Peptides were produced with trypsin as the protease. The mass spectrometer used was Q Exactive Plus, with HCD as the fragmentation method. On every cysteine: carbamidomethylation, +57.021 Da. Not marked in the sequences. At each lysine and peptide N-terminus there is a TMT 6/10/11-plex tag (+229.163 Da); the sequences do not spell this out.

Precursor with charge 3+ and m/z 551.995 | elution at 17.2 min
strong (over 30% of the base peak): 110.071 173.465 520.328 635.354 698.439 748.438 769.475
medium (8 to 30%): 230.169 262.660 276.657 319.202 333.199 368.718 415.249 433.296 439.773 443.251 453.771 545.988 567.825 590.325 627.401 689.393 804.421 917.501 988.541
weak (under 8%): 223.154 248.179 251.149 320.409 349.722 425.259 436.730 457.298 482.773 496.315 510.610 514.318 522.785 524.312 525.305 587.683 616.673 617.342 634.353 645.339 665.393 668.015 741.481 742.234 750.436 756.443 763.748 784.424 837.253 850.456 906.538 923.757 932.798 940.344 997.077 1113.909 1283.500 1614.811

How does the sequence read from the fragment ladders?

With m/z 551.995 and charge 3+, the precursor has a neutral mass of 1652.963 Da.

Reading the y ions from the C-terminus, with water plus a proton (19.018) as the start:
y2 433.296: +414.278 = possibly G + K(+229.16)
y3 520.328: +87.032 = S
y4 635.354: +115.026 = D
y5 748.438: +113.084 = L/I
Delta mass, final y ion to intact peptide (MH+): 905.53 = an unread stretch

b ions, from the N-terminus, starting at a proton (1.007):
b2 457.298: +456.291 = possibly A + R, or L/I + N, or Q + V, after taking off the terminal +229.16
b3 514.318: +57.020 = G
b4 627.401: +113.083 = L/I
b5 698.439: +71.038 = A
b6 769.475: +71.036 = A
b7 906.538: +137.063 = H

Reading, N- to C-terminus: <456.291>GLAAHLDS<414.278> (unresolved stretches are given as masses). Read L as L or I.

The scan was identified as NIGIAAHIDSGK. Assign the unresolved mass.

(+229.16)-NI accounts for the 456.291 gap (calc. 456.290).
GK(+229.16) accounts for the 414.278 gap (calc. 414.279).
Peptide mass: 1652.962 Da (calculated).

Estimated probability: 99%
Ion assignments: y2 = 433.296; y3 = 520.328; y4 = 635.354; y5 = 748.438; y6²⁺ = 443.251; b2 = 457.298; b3 = 514.318; b4 = 627.401; b5 = 698.439; b6 = 769.475; b7 = 906.538; b7²⁺ = 453.771; b9²⁺ = 567.825; y4-H2O = 617.342; a6 = 741.481; p-H2O³⁺ = 545.988; int. HI-CO = 223.154; int. HI = 251.149; H immonium = 110.071; intact tag = 230.169
Probable second peptide in the scan: GQHLALDVGGSTLR/3 at m/z 551.65, with b2 = 415.249; y6 = 590.325; b4 = 665.393; y7 = 689.393; y8 = 804.421; y9 = 917.501; y10 = 988.541